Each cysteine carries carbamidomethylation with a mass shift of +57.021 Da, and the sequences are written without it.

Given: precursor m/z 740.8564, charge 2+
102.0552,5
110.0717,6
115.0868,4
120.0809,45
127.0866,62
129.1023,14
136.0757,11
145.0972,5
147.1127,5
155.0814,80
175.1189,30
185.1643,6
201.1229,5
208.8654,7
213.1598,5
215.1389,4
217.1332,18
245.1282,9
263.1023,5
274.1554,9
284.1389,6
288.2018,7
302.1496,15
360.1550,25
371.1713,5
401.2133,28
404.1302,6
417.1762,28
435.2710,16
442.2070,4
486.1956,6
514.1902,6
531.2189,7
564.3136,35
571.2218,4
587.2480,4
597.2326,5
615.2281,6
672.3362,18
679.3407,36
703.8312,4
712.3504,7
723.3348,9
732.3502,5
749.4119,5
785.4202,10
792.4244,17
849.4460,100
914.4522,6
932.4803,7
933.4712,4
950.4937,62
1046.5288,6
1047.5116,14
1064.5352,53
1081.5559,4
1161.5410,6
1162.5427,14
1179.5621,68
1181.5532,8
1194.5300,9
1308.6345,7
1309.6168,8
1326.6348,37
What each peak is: 175.1189 y1 | 288.2018 y2 | 435.2710 y3 | 564.3136 y4 | 679.3407 y5 | 792.4244 y6 | 849.4460 y7 | 950.4937 y8 | 1064.5352 y9 | 1179.5621 y10 | 1326.6348 y11 | 712.3504 y12++ | 155.0814 b2 | 302.1496 b3 | 417.1762 b4 | 531.2189 b5 | 932.4803 y8-H2O | 933.4712 y8-NH3 | 1046.5288 y9-H2O | 1047.5116 y9-NH3 | 1162.5427 y10-NH3 | 703.8312 y12-NH3++ | 284.1389 b3-H2O | 514.1902 b5-NH3 | 127.0866 a2 | 274.1554 a3 | 732.3502 parent-NH3++ | 217.1332 internal PF-CO | 245.1282 internal PF | 263.1023 internal FD | 360.1550 internal PFD | 102.0552 Imm-E | 120.0809 Imm-F
Match: GPFDNTGIDEFLR
Probability correct: 0.99
Next best: none
Modified residues: none | Intensity explained: 79% | Cleavages seen: 12 of 12 | Measured neutral mass: 1479.698 Da

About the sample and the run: Derived from Pocillopora acuta. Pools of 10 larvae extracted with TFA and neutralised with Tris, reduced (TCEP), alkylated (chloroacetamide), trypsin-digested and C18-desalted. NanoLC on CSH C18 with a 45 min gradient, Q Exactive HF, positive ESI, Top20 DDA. Conditions of this sample: material: whole larvae (pool of 10); time: planula larva. Proteolytic enzyme: trypsin. Setup: Q Exactive HF, HCD.